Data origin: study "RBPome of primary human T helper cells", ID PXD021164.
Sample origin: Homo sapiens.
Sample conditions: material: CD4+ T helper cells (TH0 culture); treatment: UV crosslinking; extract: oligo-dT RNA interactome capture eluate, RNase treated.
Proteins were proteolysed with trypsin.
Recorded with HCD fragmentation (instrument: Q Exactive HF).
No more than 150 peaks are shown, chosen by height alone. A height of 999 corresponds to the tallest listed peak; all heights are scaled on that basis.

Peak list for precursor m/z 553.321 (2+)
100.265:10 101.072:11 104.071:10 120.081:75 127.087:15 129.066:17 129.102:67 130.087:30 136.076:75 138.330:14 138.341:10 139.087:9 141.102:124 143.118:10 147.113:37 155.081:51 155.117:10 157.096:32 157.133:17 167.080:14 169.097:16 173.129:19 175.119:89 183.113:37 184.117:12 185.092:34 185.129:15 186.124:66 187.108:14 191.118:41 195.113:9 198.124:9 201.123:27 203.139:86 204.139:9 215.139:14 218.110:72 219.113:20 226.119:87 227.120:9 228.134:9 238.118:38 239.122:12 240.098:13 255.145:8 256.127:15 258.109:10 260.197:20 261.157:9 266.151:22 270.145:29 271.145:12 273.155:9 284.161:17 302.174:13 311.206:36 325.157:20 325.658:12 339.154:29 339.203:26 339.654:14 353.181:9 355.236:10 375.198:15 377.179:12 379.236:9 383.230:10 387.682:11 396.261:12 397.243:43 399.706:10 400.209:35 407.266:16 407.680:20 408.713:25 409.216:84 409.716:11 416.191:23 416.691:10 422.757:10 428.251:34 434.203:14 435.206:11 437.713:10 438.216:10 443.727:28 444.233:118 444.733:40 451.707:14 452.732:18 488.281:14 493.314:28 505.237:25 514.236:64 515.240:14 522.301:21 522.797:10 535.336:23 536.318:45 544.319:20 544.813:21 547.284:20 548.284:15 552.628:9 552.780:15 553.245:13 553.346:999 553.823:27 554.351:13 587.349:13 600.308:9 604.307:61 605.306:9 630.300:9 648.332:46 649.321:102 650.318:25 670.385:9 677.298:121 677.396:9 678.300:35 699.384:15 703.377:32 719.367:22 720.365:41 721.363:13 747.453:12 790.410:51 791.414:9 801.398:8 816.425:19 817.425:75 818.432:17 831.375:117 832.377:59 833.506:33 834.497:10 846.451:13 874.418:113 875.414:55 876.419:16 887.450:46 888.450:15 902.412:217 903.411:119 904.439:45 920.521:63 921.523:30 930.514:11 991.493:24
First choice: [+57.0215]-KSGVGNVFIK (20%) / K[+57.0215]SGVGNVFIK (20%)
The doubt is over which residue is modified.
Observed mass: 1104.627 Da
Interpreted peaks under the best match:
| m/z | ion |
|---|---|
| 120.08 | immonium F |
| 129.10 | y1-H2O |
| 130.09 | y1-NH3 |
| 147.11 | y1 |
| 186.12 | b1 |
| 255.15 | b2-H2O |
| 256.13 | b2-NH3 |
| 260.20 | y2 |
| 273.16 | b2 |
| 339.20 | y6(2+) |
| 407.27 | y3 |
| 544.32 | parent-H2O(2+) |
| 544.81 | parent-NH3(2+) |
| 600.31 | b6 |
| 677.40 | y6 |
| 699.38 | b7 |
| 846.45 | b8 |
| 920.52 | y9 |
| 921.52 | y9 13C |